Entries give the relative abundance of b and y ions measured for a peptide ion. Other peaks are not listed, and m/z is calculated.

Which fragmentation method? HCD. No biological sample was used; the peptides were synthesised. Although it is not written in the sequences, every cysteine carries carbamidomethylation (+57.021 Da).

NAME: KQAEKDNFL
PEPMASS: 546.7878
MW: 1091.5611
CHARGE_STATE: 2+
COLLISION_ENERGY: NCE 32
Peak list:
  132.102	25.0 (y1)
  257.161	28.1 (b2)
  279.170	50.0 (y2)
  328.198	21.9 (b3)
  407.706	15.6 (b7^2+)
  457.241	43.7 (b4)
  481.241	37.5 (b8^2+)
  585.336	18.7 (b5)
  636.335	43.7 (y5)
  700.362	25.0 (b6)
  765.378	25.0 (y6)
  814.405	43.7 (b7)
  836.415	100.0 (y7)
  961.474	9.4 (b8)
  964.473	50.0 (y8)

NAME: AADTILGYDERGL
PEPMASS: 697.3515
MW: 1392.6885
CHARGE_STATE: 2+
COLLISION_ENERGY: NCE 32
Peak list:
  143.081	13.0 (b2)
  189.123	1.0 (y2)
  258.108	11.0 (b3)
  345.224	6.0 (y3)
  359.156	35.0 (b4)
  472.240	13.0 (b5)
  474.267	37.0 (y4)
  585.324	2.0 (b6)
  589.294	11.0 (y5)
  752.357	13.0 (y6)
  809.379	100.0 (y7)
  922.463	96.0 (y8)
  1035.547	15.0 (y9)
  1136.595	7.0 (y10)
  1251.622	4.0 (y11)

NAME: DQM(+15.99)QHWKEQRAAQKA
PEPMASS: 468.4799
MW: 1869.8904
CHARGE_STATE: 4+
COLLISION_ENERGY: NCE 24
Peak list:
  218.150	1.1 (y2)
  244.093	19.1 (b2)
  343.865	1.1 (y9^3+)
  386.725	18.0 (y7^2+)
  391.128	3.4 (b3)
  405.891	11.2 (y10^3+)
  451.578	9.0 (y11^3+)
  485.714	1.1 (b7^2+)
  494.264	14.6 (y12^3+)
  515.294	4.5 (y9^2+)
  543.276	100.0 (y13^3+)
  550.235	10.1 (b8^2+)
  551.923	4.5 (b13^3+)
  585.962	3.4 (y14^3+)
  594.622	7.9 (b14^3+)
  608.333	4.5 (y10^2+)
  656.246	2.2 (b5)
  676.863	1.1 (y11^2+)

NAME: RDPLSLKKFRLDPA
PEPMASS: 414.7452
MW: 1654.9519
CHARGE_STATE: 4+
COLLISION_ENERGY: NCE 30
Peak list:
  187.108	29.0 (y2)
  272.135	41.0 (b2)
  285.156	1.0 (b5^2+)
  369.188	50.0 (b3)
  405.745	1.0 (b7^2+)
  414.587	4.0 (b10^3+)
  452.282	4.0 (b11^3+)
  462.282	2.0 (y12^3+)
  469.793	3.0 (b8^2+)
  482.272	9.0 (b4)
  487.793	6.0 (y8^2+)
  490.624	100.0 (b12^3+)
  522.975	14.0 (b13^3+)
  543.327	8.0 (b9^2+)
  544.335	3.0 (y9^2+)
  569.304	11.0 (b5)
  571.320	2.0 (y5)
  587.851	15.0 (y10^2+)
  644.393	2.0 (y11^2+)
  682.388	8.0 (b6)
  718.388	4.0 (y6)
  735.433	3.0 (b12^2+)
  810.483	3.0 (b7)
  846.483	5.0 (y7)
  974.578	1.0 (y8)

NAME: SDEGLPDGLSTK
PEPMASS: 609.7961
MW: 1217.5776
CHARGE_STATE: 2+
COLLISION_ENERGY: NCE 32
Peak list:
  147.113	2.0 (y1)
  203.066	22.0 (b2)
  248.160	2.0 (y2)
  332.109	4.0 (b3)
  335.193	10.0 (y3)
  359.193	7.0 (y7^2+)
  389.130	15.0 (b4)
  448.277	1.0 (y4)
  502.214	5.0 (b5)
  505.298	13.0 (y5)
  620.325	4.0 (y6)
  717.378	100.0 (y7)
  830.462	5.0 (y8)
  887.483	16.0 (y9)
  1016.526	6.0 (y10)

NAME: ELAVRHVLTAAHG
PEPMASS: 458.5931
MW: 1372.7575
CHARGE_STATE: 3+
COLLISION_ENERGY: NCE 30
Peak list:
  213.098	77.0 (y2)
  243.134	20.0 (b2)
  284.135	18.0 (y3)
  314.171	2.0 (b3)
  353.703	9.0 (b6^2+)
  355.172	12.0 (y4)
  403.238	10.0 (b7^2+)
  456.220	52.0 (y5)
  459.780	5.0 (b8^2+)
  481.270	10.0 (y9^2+)
  510.303	4.0 (b9^2+)
  530.804	23.0 (y10^2+)
  545.822	8.0 (b10^2+)
  566.323	100.0 (y11^2+)
  569.304	43.0 (y6)
  581.341	3.0 (b11^2+)
  622.865	15.0 (y12^2+)
  706.399	25.0 (b6)
  805.468	6.0 (b7)

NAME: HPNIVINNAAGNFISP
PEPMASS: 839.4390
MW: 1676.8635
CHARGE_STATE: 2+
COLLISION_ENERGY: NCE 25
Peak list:
  116.071	8.0 (y1)
  203.103	25.0 (y2)
  235.119	4.0 (b2)
  316.187	2.0 (y3)
  451.746	2.0 (b8^2+)
  462.246	3.0 (b4)
  463.255	1.0 (y4)
  487.264	9.0 (b9^2+)
  522.783	11.0 (b10^2+)
  551.294	4.0 (b11^2+)
  561.314	5.0 (b5)
  608.315	15.0 (b12^2+)
  674.398	6.0 (b6)
  681.849	100.0 (b13^2+)
  738.391	6.0 (b14^2+)
  781.907	10.0 (b15^2+)
  788.441	3.0 (b7)
  902.484	3.0 (b8)
  973.521	8.0 (b9)
  1044.558	11.0 (b10)
  1101.580	4.0 (b11)
  1215.623	9.0 (b12)
  1216.632	4.0 (y12)
  1362.691	8.0 (b13)
  1475.775	11.0 (b14)
  1562.807	1.0 (b15)

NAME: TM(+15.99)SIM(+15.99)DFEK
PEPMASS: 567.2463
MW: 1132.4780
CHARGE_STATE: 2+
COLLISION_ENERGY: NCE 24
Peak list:
  147.113	9.0 (y1)
  249.090	40.0 (b2)
  276.155	7.0 (y2)
  336.122	7.0 (b3)
  423.224	4.0 (y3)
  516.722	13.0 (y8^2+)
  538.251	5.0 (y4)
  596.242	1.0 (b5)
  685.286	16.0 (y5)
  711.269	1.0 (b6)
  798.370	11.0 (y6)
  885.402	100.0 (y7)
  987.380	2.0 (b8)
  1032.438	4.0 (y8)

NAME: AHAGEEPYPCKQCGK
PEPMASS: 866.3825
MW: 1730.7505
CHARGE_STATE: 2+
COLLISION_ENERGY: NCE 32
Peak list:
  209.103	100.0 (b2)
  280.140	44.0 (b3)
  337.162	8.0 (b4)
  364.165	25.0 (y3)
  466.204	13.0 (b5)
  492.223	8.0 (y4)
  595.247	42.0 (b6)
  762.334	28.0 (y13^2+)
  830.864	15.0 (y14^2+)
  855.363	28.0 (b8)
  877.402	54.0 (y7)
  1137.518	72.0 (y9)
  1452.625	14.0 (y12)
  1523.662	47.0 (y13)

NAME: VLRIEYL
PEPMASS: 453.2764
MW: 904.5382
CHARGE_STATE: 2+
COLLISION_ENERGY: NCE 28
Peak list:
  132.102	43.0 (y1)
  213.160	3.0 (b2)
  295.165	23.0 (y2)
  306.197	8.0 (b5^2+)
  369.261	8.0 (b3)
  387.729	2.0 (b6^2+)
  482.345	5.0 (b4)
  611.388	100.0 (b5)
  693.393	25.0 (y5)
  774.451	75.0 (b6)
  806.477	21.0 (y6)

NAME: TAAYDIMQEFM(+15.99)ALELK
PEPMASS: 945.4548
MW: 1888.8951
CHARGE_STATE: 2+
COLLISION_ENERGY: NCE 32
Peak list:
  147.113	16.0 (y1)
  173.092	84.0 (b2)
  244.129	100.0 (b3)
  260.197	26.0 (y2)
  389.239	20.0 (y3)
  407.193	10.0 (b4)
  502.324	23.0 (y4)
  522.219	44.0 (b5)
  573.361	29.0 (y5)
  635.304	18.0 (b6)
  720.396	15.0 (y6)
  766.344	4.0 (b7)
  867.464	33.0 (y7)
  894.403	3.0 (b8)
  996.507	42.0 (y8)
  1023.445	3.0 (b9)
  1124.566	45.0 (y9)
  1255.606	85.0 (y10)
  1368.690	24.0 (y11)
  1483.717	32.0 (y12)
  1646.780	10.0 (y13)

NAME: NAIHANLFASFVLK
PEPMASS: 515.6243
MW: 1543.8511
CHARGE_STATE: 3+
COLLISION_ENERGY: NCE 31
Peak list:
  147.113	10.0 (y1)
  186.087	7.0 (b2)
  260.197	25.0 (y2)
  299.171	3.0 (b3)
  311.159	6.0 (b6^2+)
  332.705	1.0 (y6^2+)
  359.265	11.0 (y3)
  367.701	2.0 (b7^2+)
  436.230	16.0 (b4)
  506.334	10.0 (y4)
  507.267	11.0 (b5)
  593.366	38.0 (y5)
  621.310	41.0 (b6)
  623.851	12.0 (y11^2+)
  664.403	100.0 (y6)
  680.393	5.0 (y12^2+)
  715.911	5.0 (y13^2+)
  734.394	48.0 (b7)
  811.471	26.0 (y7)
  881.463	4.0 (b8)
  924.555	4.0 (y8)
  1038.598	6.0 (y9)
  1109.635	8.0 (y10)

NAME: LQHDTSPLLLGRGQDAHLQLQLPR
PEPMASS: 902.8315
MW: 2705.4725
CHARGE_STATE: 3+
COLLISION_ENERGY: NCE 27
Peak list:
  175.119	14.3 (y1)
  242.150	71.4 (b2)
  379.209	57.1 (b3)
  494.236	57.1 (b4)
  538.322	28.6 (y9^2+)
  595.283	14.3 (b5)
  682.315	28.6 (b6)
  794.937	42.8 (y14^2+)
  867.541	14.3 (y7)
  908.021	14.3 (y16^2+)
  920.477	28.6 (b17^2+)
  1013.089	100.0 (y18^2+)
  1056.605	71.4 (y19^2+)
  1075.637	42.8 (y9)
  1107.129	100.0 (y20^2+)
  1164.643	85.7 (y21^2+)
  1233.172	85.7 (y22^2+)

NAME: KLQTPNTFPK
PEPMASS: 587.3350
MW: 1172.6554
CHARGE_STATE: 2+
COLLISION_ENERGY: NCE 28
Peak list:
  147.113	6.0 (y1)
  242.186	13.0 (b2)
  244.166	100.0 (y2)
  352.192	2.0 (y6^2+)
  370.245	10.0 (b3)
  391.234	9.0 (y3)
  392.222	4.0 (b7^2+)
  466.745	1.0 (y8^2+)
  471.293	10.0 (b4)
  492.282	4.0 (y4)
  514.282	2.0 (b9^2+)
  523.287	2.0 (y9^2+)
  606.325	2.0 (y5)
  682.388	4.0 (b6)
  703.377	40.0 (y6)
  783.436	12.0 (b7)
  804.425	32.0 (y7)
  930.504	46.0 (b8)
  932.484	49.0 (y8)
  1027.557	2.0 (b9)
  1045.568	42.0 (y9)